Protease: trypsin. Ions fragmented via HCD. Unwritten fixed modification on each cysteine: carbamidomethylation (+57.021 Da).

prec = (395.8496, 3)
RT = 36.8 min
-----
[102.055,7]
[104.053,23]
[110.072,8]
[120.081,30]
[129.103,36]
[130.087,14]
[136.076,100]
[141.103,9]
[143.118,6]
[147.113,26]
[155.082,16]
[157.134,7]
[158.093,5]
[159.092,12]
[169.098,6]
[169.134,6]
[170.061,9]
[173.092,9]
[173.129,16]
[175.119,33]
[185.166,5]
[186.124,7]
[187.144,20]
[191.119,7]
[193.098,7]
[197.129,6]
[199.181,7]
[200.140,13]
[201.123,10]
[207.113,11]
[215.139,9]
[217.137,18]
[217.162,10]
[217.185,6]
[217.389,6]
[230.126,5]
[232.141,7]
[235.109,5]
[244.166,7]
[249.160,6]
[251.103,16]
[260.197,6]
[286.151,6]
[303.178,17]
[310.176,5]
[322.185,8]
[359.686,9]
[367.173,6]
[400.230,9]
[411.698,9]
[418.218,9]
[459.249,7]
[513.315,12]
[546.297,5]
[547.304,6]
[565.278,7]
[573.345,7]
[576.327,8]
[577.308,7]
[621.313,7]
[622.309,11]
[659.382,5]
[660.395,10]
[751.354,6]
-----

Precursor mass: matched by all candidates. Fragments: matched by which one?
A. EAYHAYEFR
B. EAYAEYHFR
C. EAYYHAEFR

The answer is B. How many b and y ions does each candidate match? 3 for A, 7 for B and 3 for C.

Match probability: 0.99
Assigned peaks:
175.12,y1+
322.19,y2+
459.25,y3+
230.13,y3++
622.31,y4+
751.35,y5+
411.70,y6++
158.09,y1-NH3+
367.17,y5-H2O++
102.06,a1+
173.09,a2+
110.07,imm H
120.08,imm F
136.08,imm Y